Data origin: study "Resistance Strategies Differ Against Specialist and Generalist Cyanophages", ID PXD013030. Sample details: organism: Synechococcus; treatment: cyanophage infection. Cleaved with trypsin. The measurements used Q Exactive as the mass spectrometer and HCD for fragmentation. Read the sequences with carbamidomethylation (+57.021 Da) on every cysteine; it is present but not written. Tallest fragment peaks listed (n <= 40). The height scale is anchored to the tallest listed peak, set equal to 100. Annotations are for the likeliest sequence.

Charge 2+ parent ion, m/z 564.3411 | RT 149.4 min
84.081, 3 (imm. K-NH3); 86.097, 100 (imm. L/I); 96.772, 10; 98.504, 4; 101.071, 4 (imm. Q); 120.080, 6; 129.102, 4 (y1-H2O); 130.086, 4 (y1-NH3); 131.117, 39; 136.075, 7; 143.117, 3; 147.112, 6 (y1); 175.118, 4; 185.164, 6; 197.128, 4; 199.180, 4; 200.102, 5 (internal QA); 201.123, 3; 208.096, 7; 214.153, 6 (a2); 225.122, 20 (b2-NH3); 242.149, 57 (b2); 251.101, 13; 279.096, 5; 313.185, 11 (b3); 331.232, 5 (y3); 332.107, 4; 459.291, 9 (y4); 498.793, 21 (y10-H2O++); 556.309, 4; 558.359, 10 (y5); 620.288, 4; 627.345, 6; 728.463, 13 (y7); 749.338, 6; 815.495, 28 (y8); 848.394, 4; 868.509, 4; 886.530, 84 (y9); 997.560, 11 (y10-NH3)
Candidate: LQASGLVQALK
Chance of being right: 0.99
Not ruled out: none
Formula: C50H90N14O15; Calculated mass: 1126.6710 Da; Precursor error: -3.0 ppm; Intensity explained: 73%; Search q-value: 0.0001; Precursor neutral mass: 1126.668 Da